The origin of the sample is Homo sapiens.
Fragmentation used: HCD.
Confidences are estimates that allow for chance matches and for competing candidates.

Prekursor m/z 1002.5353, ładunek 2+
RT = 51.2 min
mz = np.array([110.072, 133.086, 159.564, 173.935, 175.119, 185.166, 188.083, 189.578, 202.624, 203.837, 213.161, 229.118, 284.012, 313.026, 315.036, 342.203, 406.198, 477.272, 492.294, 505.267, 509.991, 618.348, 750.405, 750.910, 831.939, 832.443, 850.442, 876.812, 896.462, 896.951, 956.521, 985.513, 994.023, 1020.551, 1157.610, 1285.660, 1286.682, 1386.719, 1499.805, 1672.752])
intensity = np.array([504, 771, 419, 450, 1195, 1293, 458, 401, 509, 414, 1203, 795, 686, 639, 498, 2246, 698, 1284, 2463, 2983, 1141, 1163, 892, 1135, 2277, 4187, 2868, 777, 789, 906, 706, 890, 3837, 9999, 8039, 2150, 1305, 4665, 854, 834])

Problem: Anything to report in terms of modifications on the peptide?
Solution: Nope.

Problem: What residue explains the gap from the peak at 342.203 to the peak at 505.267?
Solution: A difference of 163.064 is observed; it matches tyrosine (Y), residue mass 163.063.

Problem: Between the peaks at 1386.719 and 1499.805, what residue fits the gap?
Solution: The peaks are 113.086 apart, matching leucine or isoleucine (L/I) with residue mass 113.084.

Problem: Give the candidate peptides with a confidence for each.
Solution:
#1 IVEYLTQHGLTQEGLFR	99%

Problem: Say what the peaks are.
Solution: 175.119 y1+; 492.294 y4+; 850.442 y7+; 1020.551 y9+; 1157.610 y10+; 1285.660 y11+; 1386.719 y12+; 1499.805 y13+; 750.405 y13++; 831.939 y14++; 896.462 y15++; 213.161 b2+; 342.203 b3+; 505.267 b4+; 618.348 b5+; 832.443 y7-H2O+; 185.166 a2+; 477.272 a4+; 994.023 prec-NH3++; 229.118 int VE; 406.198 int EYL; 110.072 H immonium; 750.910 y13++ isotope

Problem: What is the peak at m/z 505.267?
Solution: m/z 505.267 is b4+: the first 4 residues (IVEY), charge 1+.

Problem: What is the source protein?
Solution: Protein FAM13A (FAM13A, O94988), residues 65 to 81.

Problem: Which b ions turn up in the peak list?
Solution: b2, b3, b4 and b5.